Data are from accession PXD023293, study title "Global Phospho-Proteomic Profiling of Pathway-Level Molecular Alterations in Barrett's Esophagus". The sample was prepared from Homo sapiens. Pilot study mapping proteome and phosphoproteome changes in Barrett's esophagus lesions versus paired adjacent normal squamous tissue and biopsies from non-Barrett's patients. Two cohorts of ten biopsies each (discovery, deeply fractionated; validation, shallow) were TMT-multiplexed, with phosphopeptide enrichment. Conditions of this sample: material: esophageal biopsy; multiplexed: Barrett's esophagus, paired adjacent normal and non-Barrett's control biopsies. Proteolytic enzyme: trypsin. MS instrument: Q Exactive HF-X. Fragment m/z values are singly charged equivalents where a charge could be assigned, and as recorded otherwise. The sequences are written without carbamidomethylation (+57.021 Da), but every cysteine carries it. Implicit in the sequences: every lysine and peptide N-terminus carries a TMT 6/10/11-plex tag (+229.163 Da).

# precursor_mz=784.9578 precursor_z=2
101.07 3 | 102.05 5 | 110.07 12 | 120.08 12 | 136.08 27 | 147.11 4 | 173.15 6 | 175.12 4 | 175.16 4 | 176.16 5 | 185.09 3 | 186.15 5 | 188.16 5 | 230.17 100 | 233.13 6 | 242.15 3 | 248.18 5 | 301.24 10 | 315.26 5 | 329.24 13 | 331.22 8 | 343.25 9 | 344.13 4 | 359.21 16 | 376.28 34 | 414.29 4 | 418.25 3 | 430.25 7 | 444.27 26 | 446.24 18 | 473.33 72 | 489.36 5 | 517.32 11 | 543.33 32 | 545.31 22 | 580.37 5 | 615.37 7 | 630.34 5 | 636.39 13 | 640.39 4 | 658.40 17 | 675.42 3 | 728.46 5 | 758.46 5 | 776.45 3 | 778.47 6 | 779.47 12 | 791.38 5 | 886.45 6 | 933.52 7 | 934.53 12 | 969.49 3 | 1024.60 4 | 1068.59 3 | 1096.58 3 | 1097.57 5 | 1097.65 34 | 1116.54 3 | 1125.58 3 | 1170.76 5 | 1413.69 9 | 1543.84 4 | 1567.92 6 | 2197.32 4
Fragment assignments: y1 +K 376.28 | y2 +P 473.33 | y3 +Y 636.39 | y6 +LQF 1024.60 | b1 +E 359.21 | b2 +S 446.24 | b3 +V 545.31 | b4 +L 658.40 | b6 +QF 933.52 | b7 +Y 1096.58 | b4-H2O 640.39 | a1 331.22 | a2 418.25 | a3 517.32 | a7 1068.59 | Imm-Q 101.07 | Imm-E 102.05 | Imm-F 120.08 | Imm-Y 136.08 | intact tag 230.17
Possible peptides:
1. ESVLQFYPK (99%)
PTMs: only the fixed ones | Precursor error: -0.3 ppm | Bonds covered: 7 of 8 | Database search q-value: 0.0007 | Source protein: SUMO-activating enzyme subunit 2 (UBA2, Q9UBT2) | Protein positions: 78-86 | Species: Homo sapiens | Observed mass: 1567.901 Da | Order not shown by the fragments: Q5-F6